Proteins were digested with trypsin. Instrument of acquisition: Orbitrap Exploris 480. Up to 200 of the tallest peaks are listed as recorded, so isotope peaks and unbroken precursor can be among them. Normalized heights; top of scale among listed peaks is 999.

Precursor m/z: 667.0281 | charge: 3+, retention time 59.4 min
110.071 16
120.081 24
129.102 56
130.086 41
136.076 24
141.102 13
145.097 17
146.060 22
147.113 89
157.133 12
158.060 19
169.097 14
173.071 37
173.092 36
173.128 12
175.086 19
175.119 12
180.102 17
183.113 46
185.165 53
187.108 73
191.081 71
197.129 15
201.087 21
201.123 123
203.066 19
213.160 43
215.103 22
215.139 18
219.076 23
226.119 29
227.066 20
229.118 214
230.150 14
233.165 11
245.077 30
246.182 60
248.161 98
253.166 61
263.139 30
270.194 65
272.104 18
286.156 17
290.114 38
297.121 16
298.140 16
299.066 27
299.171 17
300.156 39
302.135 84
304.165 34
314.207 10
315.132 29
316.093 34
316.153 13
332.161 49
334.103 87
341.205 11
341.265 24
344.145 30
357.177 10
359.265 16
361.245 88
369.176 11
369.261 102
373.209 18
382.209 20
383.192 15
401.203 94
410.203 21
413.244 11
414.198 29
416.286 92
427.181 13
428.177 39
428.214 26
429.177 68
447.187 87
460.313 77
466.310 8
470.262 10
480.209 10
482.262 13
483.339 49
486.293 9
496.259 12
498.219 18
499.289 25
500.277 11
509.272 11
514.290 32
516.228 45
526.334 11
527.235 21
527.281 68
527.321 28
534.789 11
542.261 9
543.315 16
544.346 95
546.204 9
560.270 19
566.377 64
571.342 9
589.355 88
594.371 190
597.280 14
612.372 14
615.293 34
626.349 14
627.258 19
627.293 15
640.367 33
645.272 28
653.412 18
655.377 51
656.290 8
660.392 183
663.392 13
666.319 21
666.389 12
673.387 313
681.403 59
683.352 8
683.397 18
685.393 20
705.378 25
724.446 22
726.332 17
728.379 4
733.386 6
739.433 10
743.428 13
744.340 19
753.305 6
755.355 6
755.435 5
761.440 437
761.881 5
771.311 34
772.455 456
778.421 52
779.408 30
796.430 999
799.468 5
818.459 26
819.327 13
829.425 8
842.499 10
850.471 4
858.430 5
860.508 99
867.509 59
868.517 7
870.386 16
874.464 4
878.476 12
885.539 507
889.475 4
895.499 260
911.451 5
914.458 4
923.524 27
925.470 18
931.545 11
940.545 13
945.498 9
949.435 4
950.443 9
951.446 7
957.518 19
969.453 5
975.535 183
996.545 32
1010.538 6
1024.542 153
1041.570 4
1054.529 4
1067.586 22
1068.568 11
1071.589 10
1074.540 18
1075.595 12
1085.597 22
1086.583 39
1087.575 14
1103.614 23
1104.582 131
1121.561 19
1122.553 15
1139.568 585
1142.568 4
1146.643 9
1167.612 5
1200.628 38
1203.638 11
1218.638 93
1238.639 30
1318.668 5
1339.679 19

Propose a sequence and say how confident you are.
1) LRVPQSDVEDVTAEVITK	secure

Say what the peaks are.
{"796.430": "b7", "1139.568": "b10", "761.440": "y7", "895.499": "b8", "229.118": "internal VE", "594.371": "b5", "660.392": "y6", "975.535": "y9", "1024.542": "b9", "1104.582": "y10", "201.123": "internal VT", "369.261": "b3", "860.508": "y8", "248.161": "y2", "401.203": "internal VTAE", "147.113": "y1", "589.355": "y5", "361.245": "y3", "302.135": "internal SDV", "460.313": "y4", "187.108": "internal DV-CO", "270.194": "b2", "566.377": "a5", "253.166": "b2-NH3", "867.509": "a8", "681.403": "b6", "129.102": "y1-H2O", "185.165": "internal VI-CO", "778.421": "b7-H2O", "183.113": "internal VT-H2O", "213.160": "internal VI", "130.086": "y1-NH3", "300.156": "internal AEV", "428.177": "internal PQSD", "173.092": "internal TA", "996.545": "a9", "245.077": "internal ED", "779.408": "b7-NH3", "1238.639": "b11", "344.145": "internal DVE", "226.119": "internal PQ", "341.265": "a3", "215.103": "internal DV", "201.087": "internal AE", "227.066": "internal ED-H2O", "203.066": "internal SD", "957.518": "y9-H2O", "1339.679": "b12", "1121.561": "b10-H2O", "215.139": "internal IT", "653.412": "a6", "145.097": "internal TA-CO", "298.140": "internal DVT-H2O", "197.129": "internal VP", "230.150": "y2-H2O", "316.153": "internal DVT", "663.392": "b6-H2O", "743.428": "y7-H2O", "878.476": "b8-NH3", "173.128": "internal VT-CO", "341.205": "b6^2", "1203.638": "y11", "842.499": "y8-H2O", "314.207": "internal VIT", "571.342": "y5-H2O", "466.310": "b4", "656.290": "internal PQSDVE", "868.517": "a8 13C", "1318.668": "y12"}

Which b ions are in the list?
b2, b3, b4, b5, b6, b7, b8, b9, b10, b11 and b12.

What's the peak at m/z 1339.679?
The signal at m/z 1339.679 is annotated b12: the first 12 residues (LRVPQSDVEDVT), charge 1+.